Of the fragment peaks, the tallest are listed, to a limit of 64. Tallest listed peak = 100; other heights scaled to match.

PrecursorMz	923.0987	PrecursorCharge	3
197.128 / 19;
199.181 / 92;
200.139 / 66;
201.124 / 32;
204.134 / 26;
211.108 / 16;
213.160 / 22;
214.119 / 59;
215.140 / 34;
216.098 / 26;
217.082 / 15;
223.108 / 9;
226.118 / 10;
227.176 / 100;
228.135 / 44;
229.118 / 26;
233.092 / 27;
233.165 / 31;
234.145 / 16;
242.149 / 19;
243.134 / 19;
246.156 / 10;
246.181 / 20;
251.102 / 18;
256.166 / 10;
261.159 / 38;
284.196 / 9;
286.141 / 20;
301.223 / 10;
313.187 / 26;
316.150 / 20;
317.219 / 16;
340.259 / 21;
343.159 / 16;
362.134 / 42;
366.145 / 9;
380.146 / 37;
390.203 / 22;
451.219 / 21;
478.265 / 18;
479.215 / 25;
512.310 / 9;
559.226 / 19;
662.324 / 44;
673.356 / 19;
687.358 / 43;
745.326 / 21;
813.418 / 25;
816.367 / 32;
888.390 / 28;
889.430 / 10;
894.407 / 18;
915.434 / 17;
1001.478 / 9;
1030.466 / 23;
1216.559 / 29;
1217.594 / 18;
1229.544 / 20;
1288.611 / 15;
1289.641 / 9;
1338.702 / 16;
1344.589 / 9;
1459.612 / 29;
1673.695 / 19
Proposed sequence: YSEVIFIEIDVDDAQDVASHC(cam)DVK (confidence 99%)
Modifications: carbamidomethylation on C21
Molecular formula: C120H183N29O44S
Precursor error: +1.7 ppm
Matched intensity: 28%
Backbone bonds with an ion: 12 of 23
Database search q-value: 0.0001
Protein's organism: Taeniopygia guttata
Residues whose order the peaks leave open: Y1-S2, I5-I9, D10-V11, A14-Q15, S19-D22, V23-K24
Assignments:
223.11 → a2
233.09 → b2-H2O
246.18 → y2
251.10 → b2
286.14 → internal DVA
316.15 → internal SEV
343.16 → internal QDV
362.13 → b3-H2O
380.15 → b3
390.20 → internal FIE
451.22 → a4
479.22 → b4
745.33 → y6
816.37 → y7
915.43 → y8
1030.47 → y9
1229.54 → y11
1344.59 → y12
1459.61 → y13
1673.70 → y15

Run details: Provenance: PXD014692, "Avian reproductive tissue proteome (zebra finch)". Organism of origin: Taeniopygia guttata. Conditions of this sample: run type: fraction series; extract: RIPA buffer protein extract, SDS-PAGE in-gel tryptic digest. Digestion enzyme: trypsin. Instrument: Q Exactive, HCD.